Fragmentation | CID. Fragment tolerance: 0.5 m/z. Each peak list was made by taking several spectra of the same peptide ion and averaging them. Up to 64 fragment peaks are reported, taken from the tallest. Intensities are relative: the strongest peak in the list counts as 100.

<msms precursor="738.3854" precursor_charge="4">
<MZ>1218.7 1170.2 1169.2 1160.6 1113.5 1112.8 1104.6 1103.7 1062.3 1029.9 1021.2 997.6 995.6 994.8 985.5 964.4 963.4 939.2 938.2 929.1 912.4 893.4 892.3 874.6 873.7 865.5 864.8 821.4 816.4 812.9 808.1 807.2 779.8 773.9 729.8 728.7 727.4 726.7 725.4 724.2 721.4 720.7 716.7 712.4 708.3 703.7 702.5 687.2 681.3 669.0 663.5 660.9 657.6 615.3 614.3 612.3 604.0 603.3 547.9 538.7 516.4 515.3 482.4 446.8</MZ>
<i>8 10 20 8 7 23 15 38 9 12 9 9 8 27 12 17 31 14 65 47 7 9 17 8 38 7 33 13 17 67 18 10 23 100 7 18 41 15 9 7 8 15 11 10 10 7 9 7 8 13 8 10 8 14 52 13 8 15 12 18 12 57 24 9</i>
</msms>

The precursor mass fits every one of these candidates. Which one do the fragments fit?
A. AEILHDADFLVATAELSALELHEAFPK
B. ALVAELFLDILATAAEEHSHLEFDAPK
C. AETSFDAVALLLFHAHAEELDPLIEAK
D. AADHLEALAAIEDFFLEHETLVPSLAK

Result: D, AADHLEALAAIEDFFLEHETLVPSLAK. The b and y ion matches total 2 for A, 2 for B, 5 for C and 32 for D.

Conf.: 0.99
Peak assignments:
mz,ion
446.8,b9²⁺
482.4,b10²⁺
515.3,y5
516.4,y5+i
547.9,y10²⁺
603.3,b12²⁺
612.3,y11²⁺
614.3,y6
615.3,y6+i
660.9,b13²⁺
663.5,y17³⁺
669.0,y12²⁺
687.2,y18³⁺
708.3,b7
725.4,b14-H2O²⁺
727.4,y7
808.1,b15²⁺
812.9,b22³⁺
816.4,y14²⁺
821.4,b8
864.8,b16²⁺
873.7,y15²⁺
892.3,b9
893.4,b9+i
929.1,b17²⁺
938.2,y16²⁺
963.4,b10
964.4,b10+i
997.6,b18²⁺
1029.9,y18²⁺
1103.7,b20-H2O²⁺
1169.2,b21²⁺
1218.7,b22²⁺